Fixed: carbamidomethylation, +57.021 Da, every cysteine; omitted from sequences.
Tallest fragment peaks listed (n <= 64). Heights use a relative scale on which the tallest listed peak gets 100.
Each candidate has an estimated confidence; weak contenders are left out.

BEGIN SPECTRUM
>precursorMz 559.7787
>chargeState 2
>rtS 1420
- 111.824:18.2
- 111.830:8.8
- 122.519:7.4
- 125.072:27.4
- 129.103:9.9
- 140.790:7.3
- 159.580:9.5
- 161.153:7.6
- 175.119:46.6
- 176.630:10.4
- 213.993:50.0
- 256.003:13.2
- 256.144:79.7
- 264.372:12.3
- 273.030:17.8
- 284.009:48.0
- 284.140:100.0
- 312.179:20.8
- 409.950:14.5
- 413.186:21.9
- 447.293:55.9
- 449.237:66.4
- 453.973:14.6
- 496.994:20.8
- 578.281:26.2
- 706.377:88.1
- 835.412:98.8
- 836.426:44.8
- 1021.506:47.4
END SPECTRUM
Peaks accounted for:
m/z 175.119: y1
m/z 312.179: y2
m/z 449.237: y3
m/z 578.281: y4
m/z 706.377: y5
m/z 835.412: y6
m/z 1021.506: y7
m/z 284.140: b2
m/z 413.186: b3
m/z 256.144: a2
Peptide matches:
#1 PWEKEHHR [near certain]
Modified residues: none
Chemical formula: C50H71N17O13
Monoisotopic mass: 1117.5417 Da
Precursor mass error: +1.0 ppm
Share of listed intensity explained: 60%
Protein match: Protein PIMREG (PIMREG, Q9BSJ6)
Protein positions: 155-162
Organism: Homo sapiens
Measured neutral mass: 1117.543 Da

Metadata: In terms of species, the sample is from Homo sapiens. The fragments were produced by HCD.